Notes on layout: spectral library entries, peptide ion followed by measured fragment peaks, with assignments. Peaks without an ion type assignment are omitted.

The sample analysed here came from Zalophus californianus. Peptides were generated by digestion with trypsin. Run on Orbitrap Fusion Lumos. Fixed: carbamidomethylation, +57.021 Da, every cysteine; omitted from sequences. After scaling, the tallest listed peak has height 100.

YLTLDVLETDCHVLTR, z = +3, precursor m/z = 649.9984
110.0714 : 3 (imm. H); 136.0760 : 100 (imm. Y); 175.1194 : 9 (y1); 185.1654 : 6 (int. VL-CO); 187.1083 : 16 (int. DV-CO);
187.1447 : 36 (int. LT-CO); 197.1292 : 5 (int. LT-H2O); 201.1241 : 2 (int. LD-CO); 213.1607 : 4 (int. VL); 215.1035 : 13 (int. DV);
215.1398 : 24 (int. LT); 229.1194 : 6 (int. LD); 243.1350 : 7 (int. LE); 249.1608 : 86 (a2); 276.1678 : 10 (y2);
277.1562 : 26 (b2); 312.1571 : 4 (int. TLD-H2O); 313.1945 : 3 (y5²⁺); 328.1882 : 13 (int. LDV); 330.1677 : 44 (int. TLD);
360.1937 : 12 (b3-H2O); 378.2048 : 9 (b3); 389.2528 : 22 (y3); 393.2103 : 8 (y6²⁺); 429.2363 : 10 (int. TLDV);
443.2523 : 4 (int. LTLD); 450.7238 : 3 (y7²⁺); 457.2315 : 3 (int. DVLE); 488.3215 : 14 (y4); 492.2438 : 3 (y8-H2O²⁺);
501.2473 : 13 (y8²⁺); 556.7643 : 8 (y9-H2O²⁺); 565.7691 : 9 (y9²⁺); 613.3057 : 3 (y10-H2O²⁺); 622.3121 : 20 (y10²⁺);
625.3809 : 14 (y5); 671.8467 : 6 (y11²⁺); 729.3600 : 10 (y12²⁺); 785.4123 : 29 (y6); 785.9018 : 4 (y13²⁺);
836.4249 : 4 (y14²⁺); 900.4391 : 23 (y7); 983.4761 : 3 (y8-H2O); 1001.4882 : 56 (y8); 1112.5186 : 10 (y9-H2O);
1130.5299 : 65 (y9); 1225.5996 : 3 (y10-H2O); 1243.6141 : 46 (y10); 1342.6823 : 8 (y11); 1457.7081 : 13 (y12)
Estimated confidence: very strong, 99%